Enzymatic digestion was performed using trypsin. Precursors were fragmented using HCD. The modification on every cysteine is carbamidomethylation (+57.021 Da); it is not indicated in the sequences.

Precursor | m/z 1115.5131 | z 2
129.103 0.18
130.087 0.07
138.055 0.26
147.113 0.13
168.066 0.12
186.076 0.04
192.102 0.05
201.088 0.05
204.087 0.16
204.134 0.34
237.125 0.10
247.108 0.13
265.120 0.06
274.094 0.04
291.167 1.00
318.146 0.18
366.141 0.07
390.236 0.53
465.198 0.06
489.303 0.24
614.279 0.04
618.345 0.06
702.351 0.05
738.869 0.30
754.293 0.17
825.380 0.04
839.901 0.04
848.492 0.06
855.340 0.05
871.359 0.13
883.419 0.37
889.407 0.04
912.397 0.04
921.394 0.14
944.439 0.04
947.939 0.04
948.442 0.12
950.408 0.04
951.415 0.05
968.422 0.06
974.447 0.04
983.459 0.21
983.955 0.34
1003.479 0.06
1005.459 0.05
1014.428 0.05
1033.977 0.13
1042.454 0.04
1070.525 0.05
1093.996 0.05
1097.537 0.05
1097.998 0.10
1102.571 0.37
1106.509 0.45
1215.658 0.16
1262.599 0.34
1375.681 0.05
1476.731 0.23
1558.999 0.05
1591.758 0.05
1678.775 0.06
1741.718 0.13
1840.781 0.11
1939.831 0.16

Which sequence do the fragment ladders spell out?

The 2+ precursor at m/z 1115.5131 corresponds to a neutral mass of 2229.012 Da.

Start at 19.018 (water plus a proton) and follow the y series from the C-terminus:
y1 147.113: +128.095 = K
y2 204.134: +57.021 = G
y3 291.167: +87.033 = S
y4 390.236: +99.069 = V
y5 489.303: +99.067 = V
y6 618.345: +129.042 = E
y 1102.571: +484.226 = residues left unassigned
y 1262.599: +160.028 = C(+57.02)
y 1375.681: +113.082 = L/I
y 1476.731: +101.050 = T
y 1591.758: +115.027 = D
y 1678.775: +87.017 = S
Gap between the last y ion and the whole peptide (MH+): 551.24 = residues left unassigned

The b series is read from the N-terminus and starts from a proton (1.007):
b2 265.120: +264.113 = a gap that fits T + Y (order open)
b4 465.198: +200.078 = a gap that fits A + E (order open)
b 754.293: +289.095 = residues left unassigned
b 855.340: +101.047 = T
b 968.422: +113.082 = L/I
b 1741.718: +773.296 = residues left unassigned
b 1840.781: +99.063 = V
b 1939.831: +99.050 = V
Step from the final b ion to the whole peptide (MH+ - H2O): 272.18 = residues left unassigned

Given the precursor mass, the b ion at 465.198 and the y ion at 1678.775 break bonds that are 87.05 apart: S

From these steps alone: [gap 264.113][gap 200.078]SSDTLC[gap 484.226]EVVSGK. L stands for leucine or isoleucine, which have the same mass.

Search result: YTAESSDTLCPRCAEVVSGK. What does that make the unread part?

264.113: YT, 264.111 by calculation
200.078: AE, 200.080 by calculation
484.226: PRC[+57.0215]A, 484.222 by calculation
The peptide's calculated mass is 2229.004 Da.

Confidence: confident
Peak annotations: y(1)-H2O 129.103 | y(1)-NH3 130.087 | y(1) 147.113 | internal AE 201.088 | y(2) 204.134 | a(2) 237.125 | b(2)-H2O 247.108 | b(2) 265.120 | y(3) 291.167 | b(3)-H2O 318.146 | y(4) 390.236 | b(4) 465.198 | y(5) 489.303 | y(6) 618.345 | y(13) 2+ 738.869 | b(7) 754.293 | y(15) 2+ 839.901 | b(8) 855.340 | b(15) 2+ 871.359 | y(16) 2+ 883.419 | y(17) 2+ 947.939 | b(9)-H2O 950.408 | b(9)-H2O 13C 951.415 | b(9) 968.422 | y(18)-H2O 2+ 974.447 | y(18) 2+ 983.459 | y(18) 2+ 13C 983.955 | y(19) 2+ 1033.977 | b(19) 2+ 1042.454 | y(10) 1102.571 | p-H2O 2+ 1106.509 | y(11) 1262.599 | y(12) 1375.681 | y(13) 1476.731 | y(14) 1591.758 | y(15) 1678.775 | b(15) 1741.718 | b(16) 1840.781 | b(17) 1939.831